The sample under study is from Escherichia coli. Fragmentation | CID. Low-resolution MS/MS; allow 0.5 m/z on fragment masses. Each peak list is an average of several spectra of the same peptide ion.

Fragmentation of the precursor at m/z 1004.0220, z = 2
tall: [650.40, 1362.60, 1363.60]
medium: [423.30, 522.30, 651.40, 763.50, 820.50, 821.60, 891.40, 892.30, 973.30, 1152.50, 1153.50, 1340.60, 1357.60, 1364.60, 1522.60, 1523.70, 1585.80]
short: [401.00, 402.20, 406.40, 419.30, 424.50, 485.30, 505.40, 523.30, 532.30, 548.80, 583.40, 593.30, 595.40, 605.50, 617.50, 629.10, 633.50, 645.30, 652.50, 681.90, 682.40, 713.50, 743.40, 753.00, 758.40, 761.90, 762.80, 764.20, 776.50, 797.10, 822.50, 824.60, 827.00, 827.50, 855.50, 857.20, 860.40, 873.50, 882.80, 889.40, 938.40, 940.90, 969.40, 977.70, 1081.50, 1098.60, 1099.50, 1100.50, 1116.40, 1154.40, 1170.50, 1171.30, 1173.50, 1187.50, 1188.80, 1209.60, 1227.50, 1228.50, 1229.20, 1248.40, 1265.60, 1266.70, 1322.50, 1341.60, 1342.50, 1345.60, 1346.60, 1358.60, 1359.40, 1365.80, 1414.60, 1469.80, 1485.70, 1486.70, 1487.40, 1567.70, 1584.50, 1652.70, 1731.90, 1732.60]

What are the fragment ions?
m/z 423.30: y3 +FTR
m/z 522.30: y4 +V
m/z 593.30: y5 +A
m/z 650.40: y6 +G
m/z 763.50: y7 +I
m/z 820.50: y8 +G
m/z 891.40: y9 +A
m/z 1152.50: y11 +FN
m/z 1265.60: y12 +L
m/z 1362.60: y13 +P
m/z 681.90: y13++
m/z 1522.60: y14 +C[+57.0215]
m/z 761.90: y14++
m/z 485.30: b4
m/z 645.30: b5 +C[+57.0215]
m/z 855.50: b7 +PL
m/z 1116.40: b9 +FN
m/z 1187.50: b10 +A
m/z 1357.60: b12 +GI
m/z 1414.60: b13 +G
m/z 1485.70: b14 +A
m/z 1731.90: b16 +VF
m/z 873.50: y9-H2O
m/z 1345.60: y13-NH3
m/z 1098.60: b9-H2O
m/z 1170.50: b10-NH3
m/z 1227.50: b11-NH3
m/z 1340.60: b12-NH3
m/z 1567.70: b15-NH3
m/z 827.50: a7
m/z 523.30: y4 M+1
m/z 651.40: y6 M+1
m/z 821.60: y8 M+1
m/z 892.30: y9 M+1
m/z 1153.50: y11 M+1
m/z 1171.30: b10-NH3 M+1
m/z 1228.50: b11-NH3 M+1
m/z 1341.60: b12-NH3 M+1
m/z 1358.60: b12 M+1
m/z 1363.60: y13 M+1
m/z 1486.70: b14 M+1
m/z 1523.70: y14 M+1

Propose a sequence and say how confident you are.
LLEEC[+57.0215]PLFNAGIGAVFTR, probability 0.98

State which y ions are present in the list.
y3, y4, y5, y6, y7, y8, y9, y11, y12, y13 and y14.

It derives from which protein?
Isoaspartyl peptidase (iaaA, P37595), residues 59 to 76.

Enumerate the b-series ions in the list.
b4, b5, b7, b9, b10, b12, b13, b14 and b16.

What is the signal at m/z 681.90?
At m/z 681.90 the ion is y13++, which denotes the last 13 residues (PLFNAGIGAVFTR), charge 2+.